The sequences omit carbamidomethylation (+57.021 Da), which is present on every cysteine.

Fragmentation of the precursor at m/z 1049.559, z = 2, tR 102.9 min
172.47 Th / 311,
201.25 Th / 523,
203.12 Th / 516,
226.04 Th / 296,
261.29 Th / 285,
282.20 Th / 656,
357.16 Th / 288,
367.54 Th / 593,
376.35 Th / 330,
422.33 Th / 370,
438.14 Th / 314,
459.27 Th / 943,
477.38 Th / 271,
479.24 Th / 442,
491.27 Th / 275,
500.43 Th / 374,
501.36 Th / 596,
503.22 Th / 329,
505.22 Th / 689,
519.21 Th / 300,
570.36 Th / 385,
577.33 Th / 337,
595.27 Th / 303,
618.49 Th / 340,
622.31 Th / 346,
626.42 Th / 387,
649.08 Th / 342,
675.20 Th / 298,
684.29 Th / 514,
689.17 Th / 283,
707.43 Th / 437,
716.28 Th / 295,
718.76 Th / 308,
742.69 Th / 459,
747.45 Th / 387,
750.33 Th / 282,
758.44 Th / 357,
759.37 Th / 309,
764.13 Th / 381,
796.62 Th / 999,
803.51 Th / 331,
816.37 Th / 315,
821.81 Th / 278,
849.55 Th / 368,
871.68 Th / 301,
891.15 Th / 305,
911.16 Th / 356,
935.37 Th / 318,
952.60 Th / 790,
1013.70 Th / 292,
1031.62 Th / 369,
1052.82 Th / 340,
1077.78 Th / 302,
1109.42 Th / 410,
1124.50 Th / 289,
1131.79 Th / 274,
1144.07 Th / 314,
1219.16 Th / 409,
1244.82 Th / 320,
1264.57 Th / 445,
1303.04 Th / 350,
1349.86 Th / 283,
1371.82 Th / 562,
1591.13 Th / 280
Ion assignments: 261.29 [y2 +NK] | 505.22 [y4 +PM[Oxidation]] | 618.49 [y5 +L] | 675.20 [y6 +G] | 282.20 [b3 +IPA] | 491.27 [b5-NH3] | 1124.50 [a11]
Sequence: IPALIESGELESAIGLPM[Oxidation]NK
Assignment confidence: 0.90
Competing matches: none
Mods: oxidation on M18
Elemental formula: C92H156N22O31S
Share of listed intensity explained: 11%
Bonds covered: 5 of 19
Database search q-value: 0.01

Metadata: Protease for the digest: trypsin. Fragmentation technique: HCD. Low-resolution MS/MS; allow 0.5 m/z on fragment masses.